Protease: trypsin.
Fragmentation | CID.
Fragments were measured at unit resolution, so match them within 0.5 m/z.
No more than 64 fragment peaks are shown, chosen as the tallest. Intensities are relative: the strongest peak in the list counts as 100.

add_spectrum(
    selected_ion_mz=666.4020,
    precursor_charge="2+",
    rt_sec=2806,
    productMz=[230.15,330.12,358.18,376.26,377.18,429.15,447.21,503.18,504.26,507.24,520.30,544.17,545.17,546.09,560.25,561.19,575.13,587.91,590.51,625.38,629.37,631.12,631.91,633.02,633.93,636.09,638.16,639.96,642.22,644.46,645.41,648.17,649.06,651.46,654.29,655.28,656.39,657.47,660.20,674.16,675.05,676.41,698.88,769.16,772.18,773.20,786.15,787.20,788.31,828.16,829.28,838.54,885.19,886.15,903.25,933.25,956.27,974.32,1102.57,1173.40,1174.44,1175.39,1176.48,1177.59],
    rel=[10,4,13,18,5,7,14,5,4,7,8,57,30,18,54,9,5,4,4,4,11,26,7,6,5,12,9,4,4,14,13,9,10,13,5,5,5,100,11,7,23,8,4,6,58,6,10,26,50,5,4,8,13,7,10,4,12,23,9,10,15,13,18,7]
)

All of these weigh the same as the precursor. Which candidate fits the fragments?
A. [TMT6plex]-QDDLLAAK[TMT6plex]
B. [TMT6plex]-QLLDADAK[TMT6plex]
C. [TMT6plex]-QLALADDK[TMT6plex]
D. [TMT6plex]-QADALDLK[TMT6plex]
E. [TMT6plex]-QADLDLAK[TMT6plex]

The answer is E. Matches among the b and y ions: 8 for A, 7 for B, 5 for C, 8 for D and 14 for E.

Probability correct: 99%
Fragment assignments: 330.12: a1, 358.18: b1 or y1-18, 376.26: y1, 377.18: y1 isotope, 447.21: y2, 544.17: b3, 560.25: y3, 561.19: y3 isotope, 657.47: parent-18^2, 675.05: y4, 772.18: b5, 773.20: b5 isotope, 788.31: y5, 885.19: b6, 886.15: b6 isotope, 903.25: y6, 956.27: b7, 974.32: y7